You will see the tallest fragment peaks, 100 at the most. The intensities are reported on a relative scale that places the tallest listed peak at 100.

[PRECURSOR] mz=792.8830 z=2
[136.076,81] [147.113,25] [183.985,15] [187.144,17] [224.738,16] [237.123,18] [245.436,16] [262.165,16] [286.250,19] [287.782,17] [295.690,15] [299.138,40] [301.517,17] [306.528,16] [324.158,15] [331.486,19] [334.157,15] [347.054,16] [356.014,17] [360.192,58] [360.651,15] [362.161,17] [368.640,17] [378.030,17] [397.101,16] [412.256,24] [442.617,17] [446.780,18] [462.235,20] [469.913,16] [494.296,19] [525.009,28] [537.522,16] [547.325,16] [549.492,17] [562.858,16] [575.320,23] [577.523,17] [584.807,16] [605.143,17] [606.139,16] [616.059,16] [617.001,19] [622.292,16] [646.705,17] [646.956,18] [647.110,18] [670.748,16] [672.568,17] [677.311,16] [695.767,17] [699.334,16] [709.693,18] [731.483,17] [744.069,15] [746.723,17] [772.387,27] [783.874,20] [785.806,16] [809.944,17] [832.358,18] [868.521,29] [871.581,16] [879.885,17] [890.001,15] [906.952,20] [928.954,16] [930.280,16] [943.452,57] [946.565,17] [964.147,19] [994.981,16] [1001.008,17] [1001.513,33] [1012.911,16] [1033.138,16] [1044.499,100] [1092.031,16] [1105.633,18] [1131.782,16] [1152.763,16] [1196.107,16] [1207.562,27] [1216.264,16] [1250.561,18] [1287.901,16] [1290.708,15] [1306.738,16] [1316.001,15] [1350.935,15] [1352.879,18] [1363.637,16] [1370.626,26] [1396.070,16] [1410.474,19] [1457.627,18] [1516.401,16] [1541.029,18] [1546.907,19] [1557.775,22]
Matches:
1. LTYYTGNYDTFVK (confidence 0.99)
PTMs: none | Monoisotopic mass: 1583.7508 Da | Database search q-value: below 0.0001 | Protein's organism: Chlamydomonas reinhardtii | Precursor neutral mass: 1583.751 Da | Residues whose order the peaks leave open: L1-T2, Y8-D9, T10-V12
Matched peaks:
  136.08 immonium Y
  147.11 y_1
  187.14 a_2
  360.19 b_3-18
  494.30 y_4
  699.33 b_6
  772.39 y_6
  783.87 precursor-18^2+
  943.45 y_8
  1044.50 y_9
  1207.56 y_10
  1370.63 y_11

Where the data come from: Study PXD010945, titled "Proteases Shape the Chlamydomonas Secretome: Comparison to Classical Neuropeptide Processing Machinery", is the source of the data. Organism: Chlamydomonas reinhardtii. Sample details: material: soluble secretome of mating gametes; extract: SDS-PAGE gel slice, tryptic digest. For digestion, trypsin was used. Instrument = Orbitrap Fusion.